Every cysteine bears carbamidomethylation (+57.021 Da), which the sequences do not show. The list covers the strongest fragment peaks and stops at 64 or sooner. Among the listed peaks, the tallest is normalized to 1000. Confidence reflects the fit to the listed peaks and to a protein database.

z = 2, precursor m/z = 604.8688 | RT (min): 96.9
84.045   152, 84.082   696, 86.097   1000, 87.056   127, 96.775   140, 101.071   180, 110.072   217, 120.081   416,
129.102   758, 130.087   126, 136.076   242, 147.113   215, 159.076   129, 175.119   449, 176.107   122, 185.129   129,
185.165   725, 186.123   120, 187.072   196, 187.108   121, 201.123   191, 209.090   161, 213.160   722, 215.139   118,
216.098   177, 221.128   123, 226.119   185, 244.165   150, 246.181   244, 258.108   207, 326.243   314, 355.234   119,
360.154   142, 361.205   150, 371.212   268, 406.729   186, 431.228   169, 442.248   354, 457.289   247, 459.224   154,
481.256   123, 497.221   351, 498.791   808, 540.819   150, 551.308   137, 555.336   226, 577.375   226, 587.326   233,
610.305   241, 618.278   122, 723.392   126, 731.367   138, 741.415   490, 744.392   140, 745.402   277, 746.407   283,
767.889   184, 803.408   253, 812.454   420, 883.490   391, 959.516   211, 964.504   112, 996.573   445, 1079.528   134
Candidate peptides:
#1 VLLAAHFGRPK | confident, 99%
Chemical formula: C57H93N17O12
Calculated monoisotopic mass: 1207.7190 Da
Precursor mass error: +3.4 ppm
Explained intensity: 57%
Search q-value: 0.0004
Annotation:
  84.082 immonium K-NH3
  86.097 immonium L/I
  110.072 immonium H
  120.081 immonium F
  129.102 y1-H2O
  130.087 y1-NH3
  147.113 y1
  185.129 int LA
  185.165 a2
  213.160 b2
  244.165 y2
  326.243 b3
  371.212 y6++
  406.729 y7++
  442.248 y8++
  457.289 y4
  498.791 y9++
  555.336 y10++
  587.326 y5-NH3
  741.415 y6
  812.454 y7
  883.490 y8
  996.573 y9

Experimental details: The protein sample was treated with trypsin for digestion. The measurements used Q Exactive as the mass spectrometer and HCD for fragmentation.